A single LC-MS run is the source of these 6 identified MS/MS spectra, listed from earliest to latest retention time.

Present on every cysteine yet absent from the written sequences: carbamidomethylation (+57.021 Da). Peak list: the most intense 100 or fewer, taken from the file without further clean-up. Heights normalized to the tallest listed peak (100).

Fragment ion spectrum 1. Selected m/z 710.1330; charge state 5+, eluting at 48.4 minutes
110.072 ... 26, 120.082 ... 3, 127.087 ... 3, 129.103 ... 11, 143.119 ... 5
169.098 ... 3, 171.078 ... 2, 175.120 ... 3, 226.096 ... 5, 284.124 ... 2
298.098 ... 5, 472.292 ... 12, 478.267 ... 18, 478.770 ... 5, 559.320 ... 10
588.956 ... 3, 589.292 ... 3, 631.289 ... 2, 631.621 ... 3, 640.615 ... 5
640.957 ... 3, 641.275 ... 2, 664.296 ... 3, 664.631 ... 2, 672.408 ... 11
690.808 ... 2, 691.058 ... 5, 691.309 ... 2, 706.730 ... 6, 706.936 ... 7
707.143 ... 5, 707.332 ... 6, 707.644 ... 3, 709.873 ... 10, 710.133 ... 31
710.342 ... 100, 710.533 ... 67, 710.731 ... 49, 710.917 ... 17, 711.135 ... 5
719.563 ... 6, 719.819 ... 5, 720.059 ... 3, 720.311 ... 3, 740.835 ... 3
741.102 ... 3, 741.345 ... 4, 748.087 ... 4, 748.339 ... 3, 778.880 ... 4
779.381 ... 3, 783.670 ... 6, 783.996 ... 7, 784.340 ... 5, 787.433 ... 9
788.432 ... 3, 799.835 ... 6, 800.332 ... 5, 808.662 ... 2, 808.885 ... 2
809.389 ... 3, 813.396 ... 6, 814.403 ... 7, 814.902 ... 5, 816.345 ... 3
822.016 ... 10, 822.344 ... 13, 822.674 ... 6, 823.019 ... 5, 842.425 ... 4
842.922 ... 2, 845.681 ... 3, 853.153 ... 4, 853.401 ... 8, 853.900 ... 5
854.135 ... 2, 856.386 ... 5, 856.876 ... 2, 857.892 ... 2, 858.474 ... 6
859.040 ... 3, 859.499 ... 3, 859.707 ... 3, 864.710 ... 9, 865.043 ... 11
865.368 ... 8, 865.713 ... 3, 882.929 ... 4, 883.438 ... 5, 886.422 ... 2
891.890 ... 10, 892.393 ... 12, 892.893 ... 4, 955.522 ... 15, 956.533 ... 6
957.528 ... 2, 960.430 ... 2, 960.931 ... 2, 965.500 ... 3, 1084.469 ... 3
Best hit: HCCEGPILERGECIAHAENDDKPADLSPTVR
Confidence in the match: 99%
Monoisotopic mass: 3545.6086 Da
Bonds covered: 16 of 30
Source protein: Alpha-fetoprotein-like (LOC110089939, A0A6J0VBV3)
Organism: Pogona vitticeps
Ions assigned: 175.120 [y1], 472.292 [y4], 559.320 [y5], 672.408 [y6], 787.433 [y7], 858.474 [y8], 955.522 [y9], 478.267 [y9^2], 778.880 [y14^2], 814.403 [y15^2], 882.929 [y16^2], 588.956 [y16^3], 298.098 [b2], 719.819 [b12^2], 799.835 [b13^2], 856.386 [b14^2], 891.890 [b15^2], 960.430 [b16^2], 640.615 [b16^3], 664.296 [b17^3], 783.670 [b20^3], 822.016 [b21^3], 864.710 [b22^3], 706.730 [parent-NH3^5], 710.133 [parent^5], 169.098 [int. PA], 284.124 [int. EGP], 110.072 [H immonium], 478.770 [y9^2 13C], 589.292 [y16^3 13C], 664.631 [b17^3 13C], 706.936 [parent-NH3^5 13C], 707.143 [parent-NH3^5 13C2], 779.381 [y14^2 13C], 788.432 [y7 13C], 800.332 [b13^2 13C], 814.902 [y15^2 13C], 822.344 [b21^3 13C], 822.674 [b21^3 13C2], 865.043 [b22^3 13C], 883.438 [y16^2 13C], 892.393 [b15^2 13C], 892.893 [b15^2 13C2], 956.533 [y9 13C], 957.528 [y9 13C2], 960.931 [b16^2 13C]

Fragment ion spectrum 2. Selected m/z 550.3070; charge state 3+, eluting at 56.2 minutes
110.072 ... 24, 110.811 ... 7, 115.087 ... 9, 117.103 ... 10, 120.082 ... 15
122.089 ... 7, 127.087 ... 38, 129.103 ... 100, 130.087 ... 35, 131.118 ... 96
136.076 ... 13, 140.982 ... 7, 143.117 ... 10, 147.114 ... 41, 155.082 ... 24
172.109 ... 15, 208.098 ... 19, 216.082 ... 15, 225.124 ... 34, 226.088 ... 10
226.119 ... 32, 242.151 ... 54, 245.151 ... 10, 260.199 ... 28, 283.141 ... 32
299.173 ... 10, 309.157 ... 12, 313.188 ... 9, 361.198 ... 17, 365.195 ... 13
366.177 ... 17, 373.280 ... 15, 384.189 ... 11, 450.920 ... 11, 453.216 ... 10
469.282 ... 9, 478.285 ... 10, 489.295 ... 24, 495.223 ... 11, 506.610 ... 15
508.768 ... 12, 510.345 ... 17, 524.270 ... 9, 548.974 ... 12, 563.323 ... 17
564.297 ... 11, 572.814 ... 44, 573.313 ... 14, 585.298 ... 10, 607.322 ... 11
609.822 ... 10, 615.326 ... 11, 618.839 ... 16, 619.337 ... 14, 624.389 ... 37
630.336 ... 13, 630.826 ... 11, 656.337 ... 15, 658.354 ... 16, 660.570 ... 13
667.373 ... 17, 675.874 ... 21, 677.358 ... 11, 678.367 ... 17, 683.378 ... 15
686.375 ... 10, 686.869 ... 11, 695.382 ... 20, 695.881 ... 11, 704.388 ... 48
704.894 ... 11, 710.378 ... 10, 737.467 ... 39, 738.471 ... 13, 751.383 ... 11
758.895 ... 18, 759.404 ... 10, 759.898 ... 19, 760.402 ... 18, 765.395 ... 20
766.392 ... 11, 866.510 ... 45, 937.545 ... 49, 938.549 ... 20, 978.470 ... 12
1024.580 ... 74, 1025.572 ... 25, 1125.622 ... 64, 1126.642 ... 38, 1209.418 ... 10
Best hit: LQGPQTSAELNHILK
Confidence in the match: 99%
Monoisotopic mass: 1647.8944 Da
Bonds covered: 12 of 14
Ions assigned: 147.114 [y1], 260.199 [y2], 373.280 [y3], 510.345 [y4], 624.389 [y5], 737.467 [y6], 866.510 [y7], 937.545 [y8], 469.282 [y8^2], 1024.580 [y9], 1125.622 [y10], 563.323 [y10^2], 675.874 [y12^2], 450.920 [y12^3], 704.388 [y13^2], 242.151 [b2], 299.173 [b3], 129.103 [y1-H2O], 130.087 [y1-NH3], 122.089 [y2-NH3^2], 618.839 [y11-NH3^2], 667.373 [y12-NH3^2], 695.382 [y13-H2O^2], 759.898 [y14-NH3^2], 225.124 [b2-NH3], 607.322 [b6-H2O], 765.395 [b8-H2O], 127.087 [int. GP-CO], 155.082 [int. GP], 226.119 [int. PQ], 283.141 [int. QGP], 365.195 [int. LNH], 384.189 [int. GPQT], 110.072 [H immonium], 619.337 [y11-NH3^2 13C], 695.881 [y13-H2O^2 13C], 704.894 [y13^2 13C], 738.471 [y6 13C], 760.402 [y14-NH3^2 13C], 766.392 [b8-H2O 13C], 938.549 [y8 13C]

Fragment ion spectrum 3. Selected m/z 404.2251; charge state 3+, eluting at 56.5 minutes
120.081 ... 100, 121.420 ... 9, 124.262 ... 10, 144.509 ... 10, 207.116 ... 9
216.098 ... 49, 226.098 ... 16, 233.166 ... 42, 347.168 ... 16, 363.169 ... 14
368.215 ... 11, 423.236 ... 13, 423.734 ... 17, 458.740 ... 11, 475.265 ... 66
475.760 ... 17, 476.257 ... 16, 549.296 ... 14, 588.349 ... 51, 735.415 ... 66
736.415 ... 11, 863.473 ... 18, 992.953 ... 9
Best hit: LFSQFLGDRK
Confidence in the match: 99%
Monoisotopic mass: 1209.6506 Da
Bonds covered: 6 of 9
Ions assigned: 475.265 [y4], 588.349 [y5], 735.415 [y6], 368.215 [y6^2], 863.473 [y7], 475.760 [y8^2], 549.296 [y9^2], 423.236 [y7-H2O^2], 423.734 [y7-NH3^2], 233.166 [a2], 216.098 [int. SQ], 363.169 [int. FSQ], 476.257 [int. SQFL], 120.081 [F immonium], 736.415 [y6 13C]

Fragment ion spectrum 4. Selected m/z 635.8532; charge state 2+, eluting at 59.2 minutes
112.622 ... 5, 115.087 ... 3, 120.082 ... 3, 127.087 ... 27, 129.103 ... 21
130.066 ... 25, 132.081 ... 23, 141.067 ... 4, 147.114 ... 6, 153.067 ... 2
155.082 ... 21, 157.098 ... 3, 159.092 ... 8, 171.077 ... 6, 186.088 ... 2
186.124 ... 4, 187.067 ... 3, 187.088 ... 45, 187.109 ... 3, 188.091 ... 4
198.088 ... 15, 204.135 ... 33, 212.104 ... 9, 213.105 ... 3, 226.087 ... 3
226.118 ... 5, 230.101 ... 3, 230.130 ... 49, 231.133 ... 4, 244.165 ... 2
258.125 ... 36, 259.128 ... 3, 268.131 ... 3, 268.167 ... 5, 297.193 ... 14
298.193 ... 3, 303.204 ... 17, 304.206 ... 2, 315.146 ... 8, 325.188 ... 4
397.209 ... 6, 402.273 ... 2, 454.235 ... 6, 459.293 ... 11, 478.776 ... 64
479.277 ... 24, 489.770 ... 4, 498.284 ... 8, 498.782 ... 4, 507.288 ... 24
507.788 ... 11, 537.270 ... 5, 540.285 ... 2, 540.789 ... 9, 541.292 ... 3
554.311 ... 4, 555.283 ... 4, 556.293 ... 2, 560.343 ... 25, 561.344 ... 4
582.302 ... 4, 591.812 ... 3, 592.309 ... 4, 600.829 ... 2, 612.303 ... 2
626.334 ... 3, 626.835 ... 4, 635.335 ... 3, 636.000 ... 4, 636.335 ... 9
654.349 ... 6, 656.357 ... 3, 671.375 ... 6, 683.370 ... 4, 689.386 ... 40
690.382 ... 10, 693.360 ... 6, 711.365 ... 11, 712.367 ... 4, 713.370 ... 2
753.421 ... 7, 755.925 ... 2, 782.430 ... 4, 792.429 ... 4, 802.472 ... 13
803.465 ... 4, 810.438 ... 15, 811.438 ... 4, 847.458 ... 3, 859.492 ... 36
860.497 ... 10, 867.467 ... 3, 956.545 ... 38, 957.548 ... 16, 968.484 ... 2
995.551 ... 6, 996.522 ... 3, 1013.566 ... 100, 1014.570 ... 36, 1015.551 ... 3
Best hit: AWGPGLETGVVGK
Confidence in the match: 90%
Monoisotopic mass: 1269.6717 Da
Bonds covered: 11 of 12
Source protein: Filamin-C isoform X1 (FLNC, A0ABM5GLI9)
Organism: Pogona vitticeps
Ions assigned: 147.114 [y1], 204.135 [y2], 303.204 [y3], 402.273 [y4], 459.293 [y5], 560.343 [y6], 689.386 [y7], 802.472 [y8], 859.492 [y9], 956.545 [y10], 478.776 [y10^2], 1013.566 [y11], 507.288 [y11^2], 258.125 [b2], 315.146 [b3], 582.302 [b6], 968.484 [b10], 129.103 [y1-H2O], 186.124 [y2-H2O], 187.109 [y2-NH3], 671.375 [y7-H2O], 995.551 [y11-H2O], 498.284 [y11-H2O^2], 591.812 [y12-NH3^2], 230.130 [a2], 554.311 [a6], 626.835 [parent-H2O^2], 127.087 [int. GP-CO], 155.082 [int. GP], 157.098 [int. GV], 212.104 [int. GPG], 268.167 [int. PGL], 325.188 [int. GPGL], 397.209 [int. PGLE], 555.283 [int. PGLETG], 159.092 [W immonium], 213.105 [int. GPG 13C], 231.133 [a2 13C], 259.128 [b2 13C], 304.206 [y3 13C], 479.277 [y10^2 13C], 498.782 [y11-H2O^2 13C], 507.788 [y11^2 13C], 561.344 [y6 13C], 592.309 [y12-NH3^2 13C], 860.497 [y9 13C], 957.548 [y10 13C], 1014.570 [y11 13C]

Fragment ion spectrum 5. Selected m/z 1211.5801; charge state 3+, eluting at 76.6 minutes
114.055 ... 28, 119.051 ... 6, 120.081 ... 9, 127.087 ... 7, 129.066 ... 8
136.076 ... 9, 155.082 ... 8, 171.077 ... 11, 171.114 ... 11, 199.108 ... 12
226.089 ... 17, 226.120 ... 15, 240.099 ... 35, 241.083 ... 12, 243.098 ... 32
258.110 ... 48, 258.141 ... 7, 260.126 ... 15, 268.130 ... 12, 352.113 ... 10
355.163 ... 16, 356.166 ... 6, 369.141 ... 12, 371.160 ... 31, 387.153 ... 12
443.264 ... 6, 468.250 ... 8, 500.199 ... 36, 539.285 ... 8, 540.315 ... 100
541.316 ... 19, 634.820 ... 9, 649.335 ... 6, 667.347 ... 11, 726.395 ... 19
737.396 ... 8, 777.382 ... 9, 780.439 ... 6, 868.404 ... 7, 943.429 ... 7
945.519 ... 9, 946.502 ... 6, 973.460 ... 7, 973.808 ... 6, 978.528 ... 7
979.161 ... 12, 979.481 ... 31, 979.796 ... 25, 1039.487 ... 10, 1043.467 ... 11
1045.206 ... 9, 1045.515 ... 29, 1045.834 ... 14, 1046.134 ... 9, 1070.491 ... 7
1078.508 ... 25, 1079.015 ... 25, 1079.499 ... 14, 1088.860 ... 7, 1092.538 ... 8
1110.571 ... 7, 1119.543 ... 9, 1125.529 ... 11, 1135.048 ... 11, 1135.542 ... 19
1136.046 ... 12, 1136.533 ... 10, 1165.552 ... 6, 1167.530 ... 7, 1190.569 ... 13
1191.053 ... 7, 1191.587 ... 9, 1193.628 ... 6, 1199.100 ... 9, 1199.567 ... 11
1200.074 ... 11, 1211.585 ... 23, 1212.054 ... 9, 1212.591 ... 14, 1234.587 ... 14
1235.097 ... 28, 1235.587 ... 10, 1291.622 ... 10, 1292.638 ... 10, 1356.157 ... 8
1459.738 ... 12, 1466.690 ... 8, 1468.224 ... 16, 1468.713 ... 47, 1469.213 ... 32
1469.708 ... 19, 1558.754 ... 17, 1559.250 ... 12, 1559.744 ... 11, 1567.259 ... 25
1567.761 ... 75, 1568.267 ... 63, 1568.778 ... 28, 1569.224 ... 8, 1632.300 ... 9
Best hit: [+42.0106]-AEQEPTPEQLAQIAAENEEDEHSVNYKPPAQK
Confidence in the match: 90%
Monoisotopic mass: 3631.6914 Da
Bonds covered: 11 of 31
Ions assigned: 443.264 [y4], 540.315 [y5], 945.519 [y8], 1078.508 [y19^2], 1135.048 [y20^2], 1234.587 [y22^2], 1468.224 [y26^2], 1567.259 [y28^2], 114.055 [b1], 243.098 [b2], 371.160 [b3], 500.199 [b4], 1165.552 [b10], 258.141 [y2-NH3], 1190.569 [y21-NH3^2], 1558.754 [y28-NH3^2], 1459.738 [b13-H2O], 355.163 [int. QEP], 369.141 [int. EQE-H2O], 387.153 [int. EQE], 468.250 [int. PEQL], 539.285 [int. PEQLA], 667.347 [int. PEQLAQ], 136.076 [Y immonium], 356.166 [int. QEP 13C], 541.316 [y5 13C], 1079.015 [y19^2 13C], 1135.542 [y20^2 13C], 1136.046 [y20^2 13C2], 1235.097 [y22^2 13C], 1468.713 [y26^2 13C], 1469.213 [y26^2 13C2], 1469.708 [y26^2 13C3], 1559.250 [y28-NH3^2 13C], 1559.744 [y28-NH3^2 13C2], 1567.761 [y28^2 13C], 1568.267 [y28^2 13C2], 1568.778 [y28^2 13C3]

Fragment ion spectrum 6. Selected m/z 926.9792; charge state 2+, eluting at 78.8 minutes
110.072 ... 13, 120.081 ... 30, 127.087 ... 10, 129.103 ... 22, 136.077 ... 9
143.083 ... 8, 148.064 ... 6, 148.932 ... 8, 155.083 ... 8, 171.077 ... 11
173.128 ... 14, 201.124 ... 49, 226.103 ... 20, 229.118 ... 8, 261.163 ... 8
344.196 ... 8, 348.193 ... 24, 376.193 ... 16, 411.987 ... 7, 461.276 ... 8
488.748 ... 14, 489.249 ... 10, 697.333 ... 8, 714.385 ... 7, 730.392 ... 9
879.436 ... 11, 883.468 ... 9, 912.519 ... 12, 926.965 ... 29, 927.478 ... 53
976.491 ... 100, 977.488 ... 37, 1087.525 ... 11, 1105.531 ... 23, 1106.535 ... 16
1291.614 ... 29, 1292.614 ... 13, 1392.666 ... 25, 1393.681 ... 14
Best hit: SIFLTWEPPKYDGGSR
Confidence in the match: 90%
Monoisotopic mass: 1851.9155 Da
Bonds covered: 8 of 15
Source protein: Titin (TTN, A0ABM5EUM0)
Organism: Pogona vitticeps
Ions assigned: 376.193 [y4], 879.436 [y8], 976.491 [y9], 488.748 [y9^2], 1105.531 [y10], 1291.614 [y11], 1392.666 [y12], 201.124 [b2], 348.193 [b3], 461.276 [b4], 1087.525 [y10-H2O], 730.392 [b6-H2O], 173.128 [a2], 926.965 [parent^2], 261.163 [int. IF], 120.081 [F immonium], 136.077 [Y immonium], 489.249 [y9^2 13C], 977.488 [y9 13C], 1106.535 [y10 13C], 1292.614 [y11 13C], 1393.681 [y12 13C]

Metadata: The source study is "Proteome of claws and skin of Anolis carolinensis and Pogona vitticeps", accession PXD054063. Species in the dataset: Anolis carolinensis and Pogona vitticeps. The sample: material: back skin. Protein cleavage by trypsin. The fragmentation method was HCD, and the measurements were made on Orbitrap Exploris 480.